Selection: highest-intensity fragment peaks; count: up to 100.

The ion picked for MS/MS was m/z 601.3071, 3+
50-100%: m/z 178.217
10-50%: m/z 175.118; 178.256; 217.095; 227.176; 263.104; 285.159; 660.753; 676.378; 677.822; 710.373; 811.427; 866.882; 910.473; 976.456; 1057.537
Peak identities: 175.12 (y1 +R); 710.37 (y7); 811.43 (y8 +T); 910.47 (y9 +V); 1057.54 (y10 +M(+15.99)); 263.10 (b2 +FD); 285.16 (internal GNL)
Peptide candidates:
- FDVGNLVM(+15.99)VTGGHNIGR [probable, 90%]
PTMs: oxidation on M8 | Formula: C77H124N24O24S | Theoretical neutral mass: 1800.8941 Da | Protein match: Uncharacterized protein (I4F81_002463, A0ACC3BQ52) | Position in protein: 175-191 | Residues the ladder does not order: F1-D2, V3-V7, G11-G16

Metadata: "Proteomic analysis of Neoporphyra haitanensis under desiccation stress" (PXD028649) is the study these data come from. Sample species: Pyropia haitanensis. The sample: material: thalli; treatment: hydrated (control). The sample was digested using trypsin. Tandem mass spectra were obtained on Orbitrap Fusion Lumos by means of HCD fragmentation.